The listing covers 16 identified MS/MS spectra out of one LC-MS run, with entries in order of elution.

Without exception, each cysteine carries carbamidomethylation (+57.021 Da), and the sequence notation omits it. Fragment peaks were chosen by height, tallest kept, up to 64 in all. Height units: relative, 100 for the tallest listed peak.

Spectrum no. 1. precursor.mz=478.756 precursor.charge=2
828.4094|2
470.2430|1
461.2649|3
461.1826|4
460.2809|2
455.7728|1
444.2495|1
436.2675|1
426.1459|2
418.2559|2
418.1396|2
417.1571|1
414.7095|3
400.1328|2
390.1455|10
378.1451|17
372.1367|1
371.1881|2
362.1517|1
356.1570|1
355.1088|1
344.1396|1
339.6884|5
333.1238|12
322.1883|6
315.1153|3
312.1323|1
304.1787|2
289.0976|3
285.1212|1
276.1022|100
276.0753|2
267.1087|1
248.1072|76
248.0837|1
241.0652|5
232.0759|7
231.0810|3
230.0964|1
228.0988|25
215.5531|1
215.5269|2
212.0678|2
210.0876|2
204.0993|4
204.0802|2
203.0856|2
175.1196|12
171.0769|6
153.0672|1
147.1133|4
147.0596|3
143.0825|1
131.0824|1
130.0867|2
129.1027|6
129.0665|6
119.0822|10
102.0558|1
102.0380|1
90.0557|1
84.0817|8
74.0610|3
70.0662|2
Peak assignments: y1 +K (147.1133); y4 +PAE (444.2495); y8 (828.4094); y8(2+) (414.7095); y1-H2O (129.1027); y1-NH3 (130.0867); prec-NH3(2+) (470.2430); immonium P (70.0662); immonium K-NH3 (84.0817); immonium E (102.0558)
Peptide candidates:
  KPEASPAEK, high, 90%
Formula: C41H69N11O15
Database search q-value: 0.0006

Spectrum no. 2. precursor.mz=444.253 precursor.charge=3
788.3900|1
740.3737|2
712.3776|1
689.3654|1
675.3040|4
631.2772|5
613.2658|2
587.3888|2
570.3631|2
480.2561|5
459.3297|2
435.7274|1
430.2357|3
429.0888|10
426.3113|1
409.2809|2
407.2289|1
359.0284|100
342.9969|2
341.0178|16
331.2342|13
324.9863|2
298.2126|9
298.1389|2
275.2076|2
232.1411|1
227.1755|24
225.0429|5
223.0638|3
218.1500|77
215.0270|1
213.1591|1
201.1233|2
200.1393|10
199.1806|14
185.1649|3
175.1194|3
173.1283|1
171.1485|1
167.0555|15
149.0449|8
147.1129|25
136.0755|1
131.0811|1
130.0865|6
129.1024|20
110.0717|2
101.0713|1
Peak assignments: y1 +K (147.1129); y2 +K (275.2076); y4 +AI (459.3297); y5 +Q (587.3888); b6 (631.2772); y1-H2O (129.1024); y1-NH3 (130.0865); y5-NH3 (570.3631); b6-H2O (613.2658); immonium Q (101.0713)
Peptide candidates:
  ERNGSSIQAIKK, high, 90%
Formula: C55H99N19O19
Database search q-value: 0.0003

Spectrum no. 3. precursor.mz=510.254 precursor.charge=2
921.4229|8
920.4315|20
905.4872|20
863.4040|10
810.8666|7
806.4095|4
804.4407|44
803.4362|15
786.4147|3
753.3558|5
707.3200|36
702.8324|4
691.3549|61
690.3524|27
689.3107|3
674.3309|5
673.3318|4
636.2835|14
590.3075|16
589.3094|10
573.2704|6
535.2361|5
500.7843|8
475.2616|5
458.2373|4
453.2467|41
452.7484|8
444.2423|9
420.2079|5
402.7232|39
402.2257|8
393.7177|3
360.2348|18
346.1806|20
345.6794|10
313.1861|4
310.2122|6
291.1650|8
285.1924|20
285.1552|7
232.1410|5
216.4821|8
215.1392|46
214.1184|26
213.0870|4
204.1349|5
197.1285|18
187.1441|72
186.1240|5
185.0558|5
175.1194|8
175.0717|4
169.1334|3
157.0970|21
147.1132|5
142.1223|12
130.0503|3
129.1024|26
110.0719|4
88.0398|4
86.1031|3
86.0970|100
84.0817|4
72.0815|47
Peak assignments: y1 +K (147.1132); y2 +G (204.1349); y3 +S (291.1650); y4 +E (420.2079); y5 +D (535.2361); y6 +T (636.2835); y7 +A (707.3200); y9 +GV (863.4040); y10 +G (920.4315); b2 +VG (157.0970); b3 +G (214.1184); b4 +V (313.1861); y7-H2O (689.3107); a2 (129.1024); a3 (186.1240); a4 (285.1924); int GGVA (285.1552); immonium V (72.0815); immonium K-NH3 (84.0817); immonium D (88.0398)
Peptide candidates:
  VGGVATDESGK, very high, 99%
Formula: C41H70N12O18
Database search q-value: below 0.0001

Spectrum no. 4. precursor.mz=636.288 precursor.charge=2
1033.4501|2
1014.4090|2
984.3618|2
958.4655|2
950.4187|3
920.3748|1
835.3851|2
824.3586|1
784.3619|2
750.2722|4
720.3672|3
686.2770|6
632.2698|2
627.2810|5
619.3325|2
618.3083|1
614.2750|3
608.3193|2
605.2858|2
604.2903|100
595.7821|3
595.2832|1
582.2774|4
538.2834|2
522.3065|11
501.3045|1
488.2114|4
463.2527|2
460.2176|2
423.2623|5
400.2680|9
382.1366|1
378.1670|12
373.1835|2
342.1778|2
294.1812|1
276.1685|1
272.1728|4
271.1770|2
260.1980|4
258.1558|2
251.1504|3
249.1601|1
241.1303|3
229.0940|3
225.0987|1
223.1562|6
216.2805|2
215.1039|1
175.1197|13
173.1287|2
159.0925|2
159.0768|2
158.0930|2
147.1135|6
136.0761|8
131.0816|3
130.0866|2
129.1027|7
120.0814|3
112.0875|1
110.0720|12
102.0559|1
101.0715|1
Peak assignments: y1 +R (175.1197); y4 +YAL (522.3065); y6 +M[+15.9949]D (784.3619); y8 +DD (1014.4090); b2 +TR (258.1558); b3 +D (373.1835); b4 +D (488.2114); b6 +M[+15.9949]D (750.2722); b8 +YA (984.3618); y1-NH3 (158.0930); y2-NH3 (271.1770); y6-CH4SO (720.3672); y8-CH4SO (950.4187); b2-NH3 (241.1303); b6-CH4SO (686.2770); b8-CH4SO (920.3748); a4 (460.2176); prec-CH4SO(2+) (604.2903); prec-H2O(2+) (627.2810); immonium R-NH3 (112.0875); immonium Y (136.0761)
Peptide candidates:
  TRDDM[+15.9949]DYALR, very high, 99%
Formula: C51H82N16O20S
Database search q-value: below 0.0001

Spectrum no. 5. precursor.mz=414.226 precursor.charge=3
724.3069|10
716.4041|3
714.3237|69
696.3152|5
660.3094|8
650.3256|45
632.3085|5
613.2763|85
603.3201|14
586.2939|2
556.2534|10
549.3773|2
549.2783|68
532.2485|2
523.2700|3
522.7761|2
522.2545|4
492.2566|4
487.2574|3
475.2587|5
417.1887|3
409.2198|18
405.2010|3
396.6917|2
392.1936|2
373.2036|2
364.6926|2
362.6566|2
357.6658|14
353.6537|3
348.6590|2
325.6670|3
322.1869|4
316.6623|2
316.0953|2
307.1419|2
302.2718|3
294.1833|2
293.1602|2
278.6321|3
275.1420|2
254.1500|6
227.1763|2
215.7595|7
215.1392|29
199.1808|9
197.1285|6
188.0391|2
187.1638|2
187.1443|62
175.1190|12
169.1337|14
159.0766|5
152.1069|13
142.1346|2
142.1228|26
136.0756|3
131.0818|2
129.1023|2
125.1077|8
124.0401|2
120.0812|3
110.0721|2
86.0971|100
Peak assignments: y1 +R (175.1190); y5(2+) (294.1833); y9(2+) (487.2574); y10(2+) +A (522.7761); b2 +VP (197.1285); a2 (169.1337); immonium L/I (86.0971)
Peptide candidates:
  VPAGVDDGNKLR, high, 90%
Formula: C52H89N17O18
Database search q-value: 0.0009

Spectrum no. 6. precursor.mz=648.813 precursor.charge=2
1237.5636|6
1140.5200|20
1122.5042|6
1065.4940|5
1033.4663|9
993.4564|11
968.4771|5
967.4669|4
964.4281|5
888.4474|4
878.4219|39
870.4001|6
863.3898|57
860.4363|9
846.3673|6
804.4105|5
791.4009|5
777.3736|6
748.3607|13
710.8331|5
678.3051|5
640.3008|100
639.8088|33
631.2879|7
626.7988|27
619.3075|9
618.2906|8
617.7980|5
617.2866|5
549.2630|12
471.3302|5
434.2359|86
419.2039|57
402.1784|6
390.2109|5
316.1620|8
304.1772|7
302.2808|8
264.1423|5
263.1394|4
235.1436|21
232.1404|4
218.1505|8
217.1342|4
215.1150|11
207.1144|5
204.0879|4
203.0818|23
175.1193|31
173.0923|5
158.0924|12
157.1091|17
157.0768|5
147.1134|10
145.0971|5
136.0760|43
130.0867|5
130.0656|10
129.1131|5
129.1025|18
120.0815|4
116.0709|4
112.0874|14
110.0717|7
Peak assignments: y1 +R (175.1193); y2 +G (232.1404); y4 +TT (434.2359); y5 +D (549.2630); y6 +E (678.3051); y7 +V (777.3736); y8 +T (878.4219); y9 +D (993.4564); y10 +F (1140.5200); b2 +RF (304.1772); b3 +D (419.2039); b6 +TVE (748.3607); b7 +D (863.3898); b9 +TT (1065.4940); b10 +G (1122.5042); y1-H2O (157.1091); y1-NH3 (158.0924); y2-NH3 (215.1150); y3-NH3 (316.1620); b3-NH3 (402.1784); b7-NH3 (846.3673); a1 (129.1131); prec-H2O(2+) (639.8088); prec-NH3(2+) (640.3008); immonium R-NH3 (112.0874); immonium F (120.0815)
Peptide candidates:
  RFDTVEDTTGR, very high, 99%
Formula: C53H85N17O21
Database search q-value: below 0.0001

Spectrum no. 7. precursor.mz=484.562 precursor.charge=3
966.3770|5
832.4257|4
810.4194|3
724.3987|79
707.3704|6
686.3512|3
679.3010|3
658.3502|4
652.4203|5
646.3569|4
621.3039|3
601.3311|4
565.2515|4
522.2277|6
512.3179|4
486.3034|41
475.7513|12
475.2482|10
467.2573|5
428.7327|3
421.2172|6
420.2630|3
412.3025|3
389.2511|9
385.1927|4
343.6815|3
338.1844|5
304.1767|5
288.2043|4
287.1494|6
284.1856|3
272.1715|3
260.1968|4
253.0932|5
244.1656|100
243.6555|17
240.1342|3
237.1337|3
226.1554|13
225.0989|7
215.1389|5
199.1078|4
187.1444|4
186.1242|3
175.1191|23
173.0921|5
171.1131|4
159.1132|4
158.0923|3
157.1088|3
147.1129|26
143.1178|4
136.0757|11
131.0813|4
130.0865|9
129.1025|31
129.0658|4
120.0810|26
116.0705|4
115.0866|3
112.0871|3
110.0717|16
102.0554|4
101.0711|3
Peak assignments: y1 +R (175.1191); y2 +L (288.2043); y3 +T (389.2511); y4 +P (486.3034); y4(2+) (243.6555); y5 +D (601.3311); y6 +G (658.3502); b2 +FR (304.1767); b4 +TC (565.2515); b5 +N (679.3010); b8 +DGD (966.3770); y1-H2O (157.1088); y1-NH3 (158.0923); y3-H2O(2+) (186.1242); b2-NH3 (287.1494); immonium R-NH3 (112.0871); immonium F (120.0810)
Peptide candidates:
  FRTCNDGDPTLR, very high, 99%
Formula: C59H94N20O21S
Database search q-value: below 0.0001

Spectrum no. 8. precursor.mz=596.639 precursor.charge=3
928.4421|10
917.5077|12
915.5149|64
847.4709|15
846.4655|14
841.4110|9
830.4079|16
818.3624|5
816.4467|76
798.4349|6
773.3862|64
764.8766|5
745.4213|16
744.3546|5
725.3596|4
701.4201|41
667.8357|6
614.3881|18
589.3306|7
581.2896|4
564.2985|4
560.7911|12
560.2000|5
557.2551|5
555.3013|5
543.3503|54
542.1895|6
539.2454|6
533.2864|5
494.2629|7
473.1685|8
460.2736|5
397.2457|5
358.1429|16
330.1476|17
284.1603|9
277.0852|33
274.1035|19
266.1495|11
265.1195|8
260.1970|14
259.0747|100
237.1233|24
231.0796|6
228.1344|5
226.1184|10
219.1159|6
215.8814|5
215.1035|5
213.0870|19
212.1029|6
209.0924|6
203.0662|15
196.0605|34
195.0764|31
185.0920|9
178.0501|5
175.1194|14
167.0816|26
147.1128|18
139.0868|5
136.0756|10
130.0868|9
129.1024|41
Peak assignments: y1 +R (175.1194); y9(2+) (560.7911); y11(2+) +VD (667.8357); y13(2+) +PN (773.3862); y14(2+) +N (830.4079); y13-NH3(2+) (764.8766); b2-NH3 (226.1184)
Peptide candidates:
  KNPNVDTSFLPDRER, high, 90%
Formula: C76H122N24O26
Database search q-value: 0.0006

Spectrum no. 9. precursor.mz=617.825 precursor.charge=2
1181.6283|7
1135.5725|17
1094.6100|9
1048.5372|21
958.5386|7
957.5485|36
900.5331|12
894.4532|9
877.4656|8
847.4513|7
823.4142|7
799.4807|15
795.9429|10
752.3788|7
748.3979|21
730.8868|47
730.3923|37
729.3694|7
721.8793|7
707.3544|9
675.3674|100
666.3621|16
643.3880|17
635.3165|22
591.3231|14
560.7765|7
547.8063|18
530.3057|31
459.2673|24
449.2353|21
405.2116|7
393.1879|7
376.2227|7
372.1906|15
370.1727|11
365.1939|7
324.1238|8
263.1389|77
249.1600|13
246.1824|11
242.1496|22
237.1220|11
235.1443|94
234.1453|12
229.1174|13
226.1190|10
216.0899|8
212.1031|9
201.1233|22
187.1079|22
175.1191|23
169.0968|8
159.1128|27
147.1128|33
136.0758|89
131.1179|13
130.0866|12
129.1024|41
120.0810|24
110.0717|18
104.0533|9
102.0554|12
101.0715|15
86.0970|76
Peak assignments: y1 +K (147.1128); y2 +S (234.1453); y4 +SQ (449.2353); y5 +W (635.3165); y6 +L (748.3979); y10 (1048.5372); y11 +S (1135.5725); b2 +VS (187.1079); y1-H2O (129.1024); y1-NH3 (130.0866); y6-H2O (730.3923); b2-H2O (169.0968); b3-H2O (226.1190); b5-H2O (370.1727); a2 (159.1128); immonium L/I (86.0970); immonium Q (101.0715)
Peptide candidates:
  VSGGSVLWSQSK, very high, 99%
Formula: C54H87N15O18
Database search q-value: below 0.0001

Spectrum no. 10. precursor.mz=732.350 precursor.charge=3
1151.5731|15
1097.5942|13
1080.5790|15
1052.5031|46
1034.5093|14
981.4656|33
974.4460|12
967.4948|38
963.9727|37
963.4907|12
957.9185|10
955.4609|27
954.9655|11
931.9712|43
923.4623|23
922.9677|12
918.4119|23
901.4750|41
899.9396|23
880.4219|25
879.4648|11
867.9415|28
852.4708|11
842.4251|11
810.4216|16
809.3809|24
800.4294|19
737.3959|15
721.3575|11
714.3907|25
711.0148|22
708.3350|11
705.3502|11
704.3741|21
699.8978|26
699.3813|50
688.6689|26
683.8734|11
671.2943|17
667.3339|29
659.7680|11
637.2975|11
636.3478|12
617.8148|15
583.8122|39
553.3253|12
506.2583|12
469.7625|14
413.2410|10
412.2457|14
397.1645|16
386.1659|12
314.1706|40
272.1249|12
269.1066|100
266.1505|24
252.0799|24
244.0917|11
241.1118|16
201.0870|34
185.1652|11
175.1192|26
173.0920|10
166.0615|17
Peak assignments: y1 +R (175.1192); y6(2+) (412.2457); y7(2+) +D (469.7625); y12(2+) (721.3575); y14(2+) +EL (842.4251); y15(2+) +D (899.9396); y16(2+) +Q (963.9727); y17(3+) +H (688.6689); b2 +MH (269.1066); b3 +Q (397.1645); y14-CH4SO(2+) (810.4216); y15-CH4SO(2+) (867.9415); y16-CH4SO(2+) (931.9712); y16-H2O(2+) (954.9655); y16-NH3(2+) (955.4609); a2 (241.1118); prec-CH4SO(3+) (711.0148)
Peptide candidates:
  MHQDELM[+15.9949]ALGDDELIHRR, high, 90%
Formula: C90H147N29O31S2
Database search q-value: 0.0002
Looks chimeric with: AELVATATAMSQSGK [z=2] - b2 (201.0870); b3 (314.1706); b4 (413.2410); y5 (506.2583); y6 (637.2975); y7 (708.3350); y8 (809.3809); y9 (880.4219); y10 (981.4656); y11 (1052.5031); y12 (1151.5731)

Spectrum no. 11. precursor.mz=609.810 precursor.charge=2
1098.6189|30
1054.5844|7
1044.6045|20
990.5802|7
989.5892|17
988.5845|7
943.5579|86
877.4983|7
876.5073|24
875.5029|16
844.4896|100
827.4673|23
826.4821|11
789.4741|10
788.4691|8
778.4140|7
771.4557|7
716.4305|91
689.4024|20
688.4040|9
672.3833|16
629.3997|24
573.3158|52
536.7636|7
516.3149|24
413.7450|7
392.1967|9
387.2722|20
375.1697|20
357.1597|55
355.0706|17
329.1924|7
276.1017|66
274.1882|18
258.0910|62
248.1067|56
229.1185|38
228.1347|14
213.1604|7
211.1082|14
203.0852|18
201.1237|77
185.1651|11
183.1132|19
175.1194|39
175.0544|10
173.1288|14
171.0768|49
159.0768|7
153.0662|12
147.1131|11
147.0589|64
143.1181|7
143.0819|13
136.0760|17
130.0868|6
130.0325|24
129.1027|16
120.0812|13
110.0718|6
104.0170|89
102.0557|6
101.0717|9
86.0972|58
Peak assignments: y1 +R (175.1194); y3 +PG (329.1924); y5 +PF (573.3158); y6 +V (672.3833); y7 +V (771.4557); b2 +GT (159.0768); immonium F (120.0812)
Peptide candidates:
  GTSSDVVPFPGR, high, 90%
Formula: C53H83N15O18
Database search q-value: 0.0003

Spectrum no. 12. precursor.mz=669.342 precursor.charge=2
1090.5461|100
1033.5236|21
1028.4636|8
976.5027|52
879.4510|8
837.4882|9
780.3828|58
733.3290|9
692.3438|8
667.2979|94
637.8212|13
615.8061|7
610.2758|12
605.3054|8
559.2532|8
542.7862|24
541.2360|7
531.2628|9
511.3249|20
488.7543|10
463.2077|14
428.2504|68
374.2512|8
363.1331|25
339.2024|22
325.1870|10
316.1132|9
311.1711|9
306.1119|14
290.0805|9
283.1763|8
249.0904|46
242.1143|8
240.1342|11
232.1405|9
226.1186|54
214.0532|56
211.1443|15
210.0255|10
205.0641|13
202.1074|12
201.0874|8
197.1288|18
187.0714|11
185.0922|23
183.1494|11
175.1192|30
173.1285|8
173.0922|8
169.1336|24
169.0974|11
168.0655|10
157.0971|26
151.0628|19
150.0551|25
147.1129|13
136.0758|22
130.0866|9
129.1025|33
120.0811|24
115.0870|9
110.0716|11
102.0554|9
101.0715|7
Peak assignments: y1 +K (147.1129); y9 (1028.4636); b2 +LP (211.1443); y1-H2O (129.1025); y1-NH3 (130.0866); a2 (183.1494); immonium Q (101.0715); immonium Y (136.0758)
Peptide candidates:
  LPVQASLDM[+15.9949]YGK, high, 90%
Formula: C59H96N14O19S
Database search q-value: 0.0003
Looks chimeric with: TM[+15.9949]GGPVLGFCAGR [z=2] - y1 (175.1192); y2 (232.1405); b2 (249.0904); b3 (306.1119); b4 (363.1331); y4 (463.2077); b6 (559.2532); y5 (610.2758); y6 (667.2979); y7 (780.3828); y8 (879.4510); y9 (976.5027); y10 (1033.5236); y11 (1090.5461)

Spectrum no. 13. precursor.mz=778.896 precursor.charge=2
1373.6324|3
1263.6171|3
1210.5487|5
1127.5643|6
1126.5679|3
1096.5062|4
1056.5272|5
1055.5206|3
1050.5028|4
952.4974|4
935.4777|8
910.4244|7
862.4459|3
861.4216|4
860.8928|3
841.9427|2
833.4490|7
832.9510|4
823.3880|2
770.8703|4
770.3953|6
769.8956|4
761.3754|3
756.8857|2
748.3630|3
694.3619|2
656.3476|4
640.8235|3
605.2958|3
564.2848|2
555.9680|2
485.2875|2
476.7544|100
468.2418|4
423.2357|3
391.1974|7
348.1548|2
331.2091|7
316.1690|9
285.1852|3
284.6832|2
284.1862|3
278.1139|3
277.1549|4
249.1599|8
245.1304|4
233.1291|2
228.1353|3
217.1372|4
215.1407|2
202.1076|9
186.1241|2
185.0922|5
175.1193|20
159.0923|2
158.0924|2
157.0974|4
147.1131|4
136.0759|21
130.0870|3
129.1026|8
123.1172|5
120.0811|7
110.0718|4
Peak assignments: y1 +R (175.1193); y3 +TF (423.2357); y7 (952.4974); y7(2+) (476.7544); y10(2+) +NVD (640.8235); b2 +IY (277.1549); b3 +N (391.1974); b5 +VD (605.2958); y1-NH3 (158.0924); y7-NH3 (935.4777); y7-NH3(2+) (468.2418); y8-NH3 (1050.5028); y10-NH3 (1263.6171); a2 (249.1599); prec-H2O(2+) (769.8956); int PF (245.1304); int YN (278.1139); immonium F (120.0811); immonium Y (136.0759); prec-H2O(2+) isotope (770.3953)
Peptide candidates:
  IYNVDPFRETFR, high, 90%
Formula: C72H105N19O20
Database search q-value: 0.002

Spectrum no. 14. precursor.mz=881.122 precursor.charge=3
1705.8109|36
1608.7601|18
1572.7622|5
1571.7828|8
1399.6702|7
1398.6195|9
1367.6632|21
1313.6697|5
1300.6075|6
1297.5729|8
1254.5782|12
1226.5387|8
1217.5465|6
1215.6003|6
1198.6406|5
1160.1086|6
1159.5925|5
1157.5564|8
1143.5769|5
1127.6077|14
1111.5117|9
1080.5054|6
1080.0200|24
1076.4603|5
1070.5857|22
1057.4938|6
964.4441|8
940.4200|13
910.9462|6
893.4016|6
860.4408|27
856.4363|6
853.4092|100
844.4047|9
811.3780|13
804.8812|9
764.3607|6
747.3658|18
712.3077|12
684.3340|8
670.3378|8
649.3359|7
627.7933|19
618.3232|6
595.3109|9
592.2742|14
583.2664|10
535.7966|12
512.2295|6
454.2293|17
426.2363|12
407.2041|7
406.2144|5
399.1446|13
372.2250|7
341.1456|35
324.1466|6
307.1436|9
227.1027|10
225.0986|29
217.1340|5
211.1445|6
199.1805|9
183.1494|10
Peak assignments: y5 (618.3232); y6 +E (747.3658); y7 +I (860.4408); y9 +PI (1070.5857); y9(2+) (535.7966); y10 +G (1127.6077); y11 +A (1198.6406); y12 +D (1313.6697); b12 (1215.6003); b16 (1571.7828); a2 (199.1805)
Peptide candidates:
  IIGATAHYATTDLDAGPIIEQDVTR, high, 90%
Formula: C115H185N31O40
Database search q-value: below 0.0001

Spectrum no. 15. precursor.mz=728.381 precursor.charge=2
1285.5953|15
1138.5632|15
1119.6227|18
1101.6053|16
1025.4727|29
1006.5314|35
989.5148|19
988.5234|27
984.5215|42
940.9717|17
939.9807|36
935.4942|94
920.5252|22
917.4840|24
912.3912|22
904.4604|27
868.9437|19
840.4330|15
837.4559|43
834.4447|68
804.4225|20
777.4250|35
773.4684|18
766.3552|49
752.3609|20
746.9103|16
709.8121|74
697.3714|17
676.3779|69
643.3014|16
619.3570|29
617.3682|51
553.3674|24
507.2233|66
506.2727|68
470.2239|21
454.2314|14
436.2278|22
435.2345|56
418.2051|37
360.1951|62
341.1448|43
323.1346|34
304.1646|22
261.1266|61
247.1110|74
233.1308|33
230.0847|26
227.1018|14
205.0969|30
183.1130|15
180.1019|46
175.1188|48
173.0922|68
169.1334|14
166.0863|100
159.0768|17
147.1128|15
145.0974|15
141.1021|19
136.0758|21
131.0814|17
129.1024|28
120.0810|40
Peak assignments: y1 +K (147.1128); y5 (617.3682); y7 +GY (837.4559); y8 +F (984.5215); y1-H2O (129.1024); y5-CH4SO (553.3674); y8-CH4SO (920.5252); b4-H2O (341.1448); b5-H2O (454.2314); a2 (173.0922); immonium F (120.0810); immonium Y (136.0758)
Peptide candidates:
  EAGTLFGYPLM[+15.9949]LK, high, 90%
Formula: C68H106N14O19S
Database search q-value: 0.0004

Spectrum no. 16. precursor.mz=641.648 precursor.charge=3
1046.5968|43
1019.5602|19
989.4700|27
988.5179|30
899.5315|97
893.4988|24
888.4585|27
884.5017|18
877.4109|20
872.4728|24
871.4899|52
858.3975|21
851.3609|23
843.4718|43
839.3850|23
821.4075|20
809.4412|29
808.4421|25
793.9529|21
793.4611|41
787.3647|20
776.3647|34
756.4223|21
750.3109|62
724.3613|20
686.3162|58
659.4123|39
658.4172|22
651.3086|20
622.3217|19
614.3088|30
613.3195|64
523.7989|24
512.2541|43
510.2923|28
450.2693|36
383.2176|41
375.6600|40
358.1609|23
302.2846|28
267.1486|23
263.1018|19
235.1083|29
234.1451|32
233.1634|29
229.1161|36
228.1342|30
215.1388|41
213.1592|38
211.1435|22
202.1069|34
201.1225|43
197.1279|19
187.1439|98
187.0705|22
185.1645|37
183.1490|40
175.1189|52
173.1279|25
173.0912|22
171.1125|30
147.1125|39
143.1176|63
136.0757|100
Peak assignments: y1 +K (147.1125); y6 (750.3109); y6(2+) (375.6600); y7 +T (851.3609); y6-CH4SO (686.3162); y7-CH4SO (787.3647); y8-CH4SO (858.3975); y11-H2O(2+) (622.3217)
Peptide candidates:
  GDLNFDILIATPDM[+15.9949]M[+15.9949]PK, high, 90%
Formula: C84H135N19O28S2
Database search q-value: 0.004

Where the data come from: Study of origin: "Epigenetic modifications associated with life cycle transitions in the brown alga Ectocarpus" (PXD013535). Source species: Ectocarpus siliculosus. Experimental condition: strain: Ec32; material: histones from isolated nuclei; extract: acid-extracted histones, SDS-PAGE gel band, protease digest. Proteolysis: trypsin. The fragmentation method was HCD, and the measurements were made on Q Exactive HF-X.